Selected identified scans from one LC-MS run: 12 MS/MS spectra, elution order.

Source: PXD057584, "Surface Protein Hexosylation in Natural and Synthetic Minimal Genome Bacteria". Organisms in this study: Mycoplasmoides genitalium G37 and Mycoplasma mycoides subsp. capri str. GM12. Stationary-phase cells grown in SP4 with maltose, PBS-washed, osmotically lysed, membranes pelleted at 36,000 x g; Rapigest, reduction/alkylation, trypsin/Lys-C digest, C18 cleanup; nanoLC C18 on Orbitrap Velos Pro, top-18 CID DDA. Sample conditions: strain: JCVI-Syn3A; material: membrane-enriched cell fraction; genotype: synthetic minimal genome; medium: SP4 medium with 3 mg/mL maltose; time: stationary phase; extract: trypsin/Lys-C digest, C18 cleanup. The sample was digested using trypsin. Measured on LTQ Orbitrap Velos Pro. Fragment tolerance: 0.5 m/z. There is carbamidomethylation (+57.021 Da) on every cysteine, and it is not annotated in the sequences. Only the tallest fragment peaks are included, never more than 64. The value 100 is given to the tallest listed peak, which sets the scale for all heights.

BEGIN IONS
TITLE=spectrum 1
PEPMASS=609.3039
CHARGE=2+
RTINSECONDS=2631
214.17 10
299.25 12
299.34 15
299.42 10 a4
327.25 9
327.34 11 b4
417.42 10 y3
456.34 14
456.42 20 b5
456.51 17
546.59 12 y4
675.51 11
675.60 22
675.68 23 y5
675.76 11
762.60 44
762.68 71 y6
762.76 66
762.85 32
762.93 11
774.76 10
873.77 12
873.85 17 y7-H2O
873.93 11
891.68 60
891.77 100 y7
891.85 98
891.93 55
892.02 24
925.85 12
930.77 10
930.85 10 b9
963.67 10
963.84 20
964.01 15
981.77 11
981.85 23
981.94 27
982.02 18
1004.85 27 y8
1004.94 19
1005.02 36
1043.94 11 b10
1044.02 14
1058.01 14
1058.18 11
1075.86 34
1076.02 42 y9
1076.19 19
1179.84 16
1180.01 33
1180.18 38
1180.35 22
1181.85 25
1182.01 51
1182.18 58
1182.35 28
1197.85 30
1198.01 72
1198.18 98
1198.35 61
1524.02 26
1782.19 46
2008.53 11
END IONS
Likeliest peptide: AAAIESEEELR (high)

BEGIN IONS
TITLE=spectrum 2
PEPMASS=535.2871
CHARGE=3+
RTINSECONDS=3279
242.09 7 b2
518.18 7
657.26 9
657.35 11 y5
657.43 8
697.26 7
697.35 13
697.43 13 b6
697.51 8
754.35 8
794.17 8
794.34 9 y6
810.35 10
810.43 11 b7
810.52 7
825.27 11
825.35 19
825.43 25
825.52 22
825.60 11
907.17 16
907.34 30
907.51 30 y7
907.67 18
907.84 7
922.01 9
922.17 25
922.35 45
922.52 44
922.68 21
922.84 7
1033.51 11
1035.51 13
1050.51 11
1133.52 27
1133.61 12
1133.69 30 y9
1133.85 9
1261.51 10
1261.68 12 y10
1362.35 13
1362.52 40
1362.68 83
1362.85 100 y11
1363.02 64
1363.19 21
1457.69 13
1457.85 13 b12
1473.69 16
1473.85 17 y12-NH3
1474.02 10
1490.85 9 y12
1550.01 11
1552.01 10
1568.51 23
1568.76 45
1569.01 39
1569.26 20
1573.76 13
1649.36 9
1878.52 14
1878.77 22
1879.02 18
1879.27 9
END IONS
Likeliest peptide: LQTKPELHEYFAK (high)

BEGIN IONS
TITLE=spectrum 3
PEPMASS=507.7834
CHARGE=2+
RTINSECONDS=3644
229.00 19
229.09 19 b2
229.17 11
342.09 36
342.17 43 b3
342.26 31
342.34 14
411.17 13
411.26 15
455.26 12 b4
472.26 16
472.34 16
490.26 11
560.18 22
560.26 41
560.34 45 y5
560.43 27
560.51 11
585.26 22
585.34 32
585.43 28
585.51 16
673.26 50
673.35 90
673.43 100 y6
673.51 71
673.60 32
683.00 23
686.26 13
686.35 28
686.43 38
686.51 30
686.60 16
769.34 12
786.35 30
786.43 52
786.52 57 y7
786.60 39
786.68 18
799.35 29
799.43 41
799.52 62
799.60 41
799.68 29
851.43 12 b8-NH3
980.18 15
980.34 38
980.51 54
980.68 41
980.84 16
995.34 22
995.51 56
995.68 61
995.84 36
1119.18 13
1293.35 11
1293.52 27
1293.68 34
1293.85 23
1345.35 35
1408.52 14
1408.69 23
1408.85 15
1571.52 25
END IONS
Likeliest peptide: NNLLDNALK (high)

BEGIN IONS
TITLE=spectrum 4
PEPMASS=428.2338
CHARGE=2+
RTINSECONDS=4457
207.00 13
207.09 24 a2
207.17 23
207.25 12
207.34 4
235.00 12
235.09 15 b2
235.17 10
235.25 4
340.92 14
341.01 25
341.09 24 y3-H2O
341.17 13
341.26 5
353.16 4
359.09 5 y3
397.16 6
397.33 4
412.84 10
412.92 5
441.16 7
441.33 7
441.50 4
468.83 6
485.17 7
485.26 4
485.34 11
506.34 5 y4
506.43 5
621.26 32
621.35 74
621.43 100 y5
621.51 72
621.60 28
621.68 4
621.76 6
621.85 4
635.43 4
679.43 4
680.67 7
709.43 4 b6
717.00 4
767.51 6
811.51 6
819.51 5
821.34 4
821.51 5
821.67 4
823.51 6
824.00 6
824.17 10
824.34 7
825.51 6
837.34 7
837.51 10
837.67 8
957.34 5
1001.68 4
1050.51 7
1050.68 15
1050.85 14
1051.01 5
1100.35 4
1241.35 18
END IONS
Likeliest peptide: SFDFVLK (high)

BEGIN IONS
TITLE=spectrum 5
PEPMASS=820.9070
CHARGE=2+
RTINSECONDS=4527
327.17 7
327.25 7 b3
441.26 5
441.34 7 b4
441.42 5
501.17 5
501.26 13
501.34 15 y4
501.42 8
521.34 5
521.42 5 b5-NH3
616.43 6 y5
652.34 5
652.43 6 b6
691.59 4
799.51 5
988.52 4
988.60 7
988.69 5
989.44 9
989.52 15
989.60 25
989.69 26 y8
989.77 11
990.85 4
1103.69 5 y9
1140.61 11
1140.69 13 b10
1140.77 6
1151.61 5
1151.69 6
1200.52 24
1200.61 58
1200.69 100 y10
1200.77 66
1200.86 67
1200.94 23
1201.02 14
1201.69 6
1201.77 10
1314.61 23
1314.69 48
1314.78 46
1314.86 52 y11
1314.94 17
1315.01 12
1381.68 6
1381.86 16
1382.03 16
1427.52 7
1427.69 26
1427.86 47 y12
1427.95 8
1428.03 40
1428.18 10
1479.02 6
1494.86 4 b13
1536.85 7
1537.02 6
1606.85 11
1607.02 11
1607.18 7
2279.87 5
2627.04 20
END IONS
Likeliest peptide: NVINPNPEFDPAWK (high)

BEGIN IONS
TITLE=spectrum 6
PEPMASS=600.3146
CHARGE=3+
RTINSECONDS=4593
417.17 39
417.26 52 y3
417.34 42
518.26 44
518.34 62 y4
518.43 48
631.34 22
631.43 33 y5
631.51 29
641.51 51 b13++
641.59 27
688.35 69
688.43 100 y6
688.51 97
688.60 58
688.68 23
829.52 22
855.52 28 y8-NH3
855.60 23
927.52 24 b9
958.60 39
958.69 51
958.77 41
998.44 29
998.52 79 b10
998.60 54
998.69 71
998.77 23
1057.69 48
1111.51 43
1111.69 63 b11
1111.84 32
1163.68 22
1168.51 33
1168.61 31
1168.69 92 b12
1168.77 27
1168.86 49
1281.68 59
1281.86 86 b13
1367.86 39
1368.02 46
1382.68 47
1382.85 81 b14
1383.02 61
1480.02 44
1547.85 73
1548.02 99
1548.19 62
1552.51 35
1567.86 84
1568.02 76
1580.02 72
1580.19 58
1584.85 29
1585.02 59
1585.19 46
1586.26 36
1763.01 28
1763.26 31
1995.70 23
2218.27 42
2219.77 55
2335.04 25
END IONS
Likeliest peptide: SGIDPSQIEAIGITNQR (high)

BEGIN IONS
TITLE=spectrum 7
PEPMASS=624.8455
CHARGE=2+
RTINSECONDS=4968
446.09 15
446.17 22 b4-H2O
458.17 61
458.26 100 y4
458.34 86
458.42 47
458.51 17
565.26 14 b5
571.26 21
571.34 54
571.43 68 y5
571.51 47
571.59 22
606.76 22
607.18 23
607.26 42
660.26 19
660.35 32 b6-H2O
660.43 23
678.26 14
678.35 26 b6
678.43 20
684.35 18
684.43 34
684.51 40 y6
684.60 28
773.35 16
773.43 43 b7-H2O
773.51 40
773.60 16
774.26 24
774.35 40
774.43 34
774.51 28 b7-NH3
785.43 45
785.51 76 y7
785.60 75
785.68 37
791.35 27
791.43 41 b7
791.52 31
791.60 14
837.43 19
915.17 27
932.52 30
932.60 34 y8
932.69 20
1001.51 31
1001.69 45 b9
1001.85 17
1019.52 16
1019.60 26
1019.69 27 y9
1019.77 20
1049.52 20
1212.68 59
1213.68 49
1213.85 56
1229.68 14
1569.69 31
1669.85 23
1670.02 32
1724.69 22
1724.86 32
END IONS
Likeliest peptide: DNSFTILPLTK (very high)

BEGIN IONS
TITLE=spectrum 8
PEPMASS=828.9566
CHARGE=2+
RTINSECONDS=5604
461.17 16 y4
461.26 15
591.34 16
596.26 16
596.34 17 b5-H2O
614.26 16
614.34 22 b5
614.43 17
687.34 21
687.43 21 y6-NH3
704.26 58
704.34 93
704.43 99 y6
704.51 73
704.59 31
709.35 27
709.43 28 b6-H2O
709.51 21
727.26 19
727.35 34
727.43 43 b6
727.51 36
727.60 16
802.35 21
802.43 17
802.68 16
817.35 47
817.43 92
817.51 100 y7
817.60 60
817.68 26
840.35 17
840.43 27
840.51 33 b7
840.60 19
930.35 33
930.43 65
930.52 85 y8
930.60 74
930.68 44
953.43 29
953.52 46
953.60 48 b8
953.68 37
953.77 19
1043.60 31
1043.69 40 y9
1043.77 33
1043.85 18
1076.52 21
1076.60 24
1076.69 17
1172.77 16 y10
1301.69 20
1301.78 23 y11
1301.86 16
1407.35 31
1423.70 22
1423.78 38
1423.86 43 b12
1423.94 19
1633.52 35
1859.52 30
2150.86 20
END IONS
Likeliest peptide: ELIEEIIINENISK (very high)

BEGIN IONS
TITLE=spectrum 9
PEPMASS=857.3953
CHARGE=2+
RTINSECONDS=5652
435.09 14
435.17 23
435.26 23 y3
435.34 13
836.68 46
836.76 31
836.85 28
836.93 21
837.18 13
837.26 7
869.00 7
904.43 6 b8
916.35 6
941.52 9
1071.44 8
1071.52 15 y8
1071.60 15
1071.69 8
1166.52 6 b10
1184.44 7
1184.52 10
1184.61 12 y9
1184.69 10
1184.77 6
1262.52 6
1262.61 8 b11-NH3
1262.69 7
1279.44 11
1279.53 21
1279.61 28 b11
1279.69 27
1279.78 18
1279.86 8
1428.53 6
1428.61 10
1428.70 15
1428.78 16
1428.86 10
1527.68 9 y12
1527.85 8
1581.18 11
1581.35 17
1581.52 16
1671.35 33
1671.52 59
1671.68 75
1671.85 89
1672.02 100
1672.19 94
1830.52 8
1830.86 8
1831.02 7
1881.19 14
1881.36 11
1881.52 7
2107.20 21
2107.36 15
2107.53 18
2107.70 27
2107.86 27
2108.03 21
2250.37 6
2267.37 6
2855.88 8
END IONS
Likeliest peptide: DAEDVLNM[+15.9949]FDLPYR (high)

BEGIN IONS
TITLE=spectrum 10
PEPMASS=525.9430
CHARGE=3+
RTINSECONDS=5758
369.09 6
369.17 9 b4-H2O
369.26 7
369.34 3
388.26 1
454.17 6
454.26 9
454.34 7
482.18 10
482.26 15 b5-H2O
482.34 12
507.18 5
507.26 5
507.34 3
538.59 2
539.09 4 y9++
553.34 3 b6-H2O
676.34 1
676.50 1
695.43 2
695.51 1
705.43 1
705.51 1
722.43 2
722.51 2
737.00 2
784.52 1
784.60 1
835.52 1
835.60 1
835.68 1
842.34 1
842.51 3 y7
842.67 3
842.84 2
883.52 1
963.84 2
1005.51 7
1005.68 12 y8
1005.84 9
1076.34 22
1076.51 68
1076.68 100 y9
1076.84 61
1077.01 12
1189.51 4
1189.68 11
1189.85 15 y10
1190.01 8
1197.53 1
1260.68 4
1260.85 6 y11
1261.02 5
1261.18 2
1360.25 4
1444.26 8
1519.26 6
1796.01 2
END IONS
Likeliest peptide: EGEAIAYHLANLFK (very high)

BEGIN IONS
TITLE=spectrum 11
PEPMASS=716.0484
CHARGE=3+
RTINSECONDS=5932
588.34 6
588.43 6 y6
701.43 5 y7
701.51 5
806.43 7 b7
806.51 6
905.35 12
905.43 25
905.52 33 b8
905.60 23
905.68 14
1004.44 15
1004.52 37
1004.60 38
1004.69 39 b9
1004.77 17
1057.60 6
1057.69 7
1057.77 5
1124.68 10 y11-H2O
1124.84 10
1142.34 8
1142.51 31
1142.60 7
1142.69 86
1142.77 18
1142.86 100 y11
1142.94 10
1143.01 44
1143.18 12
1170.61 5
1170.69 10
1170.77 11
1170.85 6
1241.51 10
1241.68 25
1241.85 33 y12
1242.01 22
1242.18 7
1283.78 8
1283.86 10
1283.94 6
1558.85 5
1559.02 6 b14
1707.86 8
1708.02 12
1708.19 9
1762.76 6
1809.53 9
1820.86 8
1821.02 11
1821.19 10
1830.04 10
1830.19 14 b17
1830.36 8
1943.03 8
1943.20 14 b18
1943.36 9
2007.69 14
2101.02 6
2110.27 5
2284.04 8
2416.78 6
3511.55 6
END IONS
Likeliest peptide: IGDEYDIVVPDTQLSLAIGK (high)

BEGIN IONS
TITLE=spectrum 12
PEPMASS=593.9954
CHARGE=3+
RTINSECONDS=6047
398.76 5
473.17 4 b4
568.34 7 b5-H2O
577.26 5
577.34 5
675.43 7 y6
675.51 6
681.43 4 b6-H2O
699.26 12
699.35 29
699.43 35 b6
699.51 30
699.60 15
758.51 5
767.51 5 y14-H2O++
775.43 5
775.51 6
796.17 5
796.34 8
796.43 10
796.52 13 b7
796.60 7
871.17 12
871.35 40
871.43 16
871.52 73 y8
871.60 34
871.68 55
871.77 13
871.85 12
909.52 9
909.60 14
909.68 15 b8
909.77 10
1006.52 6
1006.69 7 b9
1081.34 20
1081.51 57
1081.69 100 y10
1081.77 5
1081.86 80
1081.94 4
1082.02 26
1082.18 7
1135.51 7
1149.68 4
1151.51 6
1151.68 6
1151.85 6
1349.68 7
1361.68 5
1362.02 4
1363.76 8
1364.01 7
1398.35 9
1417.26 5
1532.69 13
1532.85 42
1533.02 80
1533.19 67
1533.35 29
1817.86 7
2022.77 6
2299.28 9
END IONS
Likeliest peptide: IDDELIPLPVNVDSIK (high)